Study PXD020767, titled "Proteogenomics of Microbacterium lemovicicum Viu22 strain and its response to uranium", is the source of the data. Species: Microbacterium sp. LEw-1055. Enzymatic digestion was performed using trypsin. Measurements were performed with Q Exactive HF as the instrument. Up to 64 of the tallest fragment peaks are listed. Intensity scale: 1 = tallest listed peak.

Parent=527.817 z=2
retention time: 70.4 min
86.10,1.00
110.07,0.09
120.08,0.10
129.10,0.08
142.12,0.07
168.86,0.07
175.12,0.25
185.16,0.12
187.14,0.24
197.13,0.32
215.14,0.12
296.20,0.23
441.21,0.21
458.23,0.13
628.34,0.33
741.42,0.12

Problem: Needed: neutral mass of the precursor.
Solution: Applying (m/z − 1.00728) × 2 yields 1053.619 Da.

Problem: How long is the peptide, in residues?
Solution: Number of residues: 10.

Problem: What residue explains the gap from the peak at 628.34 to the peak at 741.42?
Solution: The spacing comes out at 113.08. That corresponds to leucine or isoleucine (L/I), residue mass 113.08.

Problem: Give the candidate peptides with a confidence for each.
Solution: LTVIGLPGER
How sure: 99%

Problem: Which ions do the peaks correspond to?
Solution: 175.12 = y1 +R; 458.23 = y4 +PGE; 628.34 = y6 +GL; 741.42 = y7 +I; 215.14 = b2 +LT; 441.21 = y4-NH3; 197.13 = b2-H2O; 296.20 = b3-H2O; 187.14 = a2; 86.10 = Imm-L/I

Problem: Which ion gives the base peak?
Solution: m/z 86.10 is labelled Imm-L/I, which refers to the immonium ion of leucine or isoleucine.

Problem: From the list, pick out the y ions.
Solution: y1, y4, y6 and y7.

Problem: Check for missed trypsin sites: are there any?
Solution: No.

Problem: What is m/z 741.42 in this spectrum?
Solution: The peak at m/z 741.42 is the ion y7, which here means the last 7 residues (IGLPGER), charge 1+.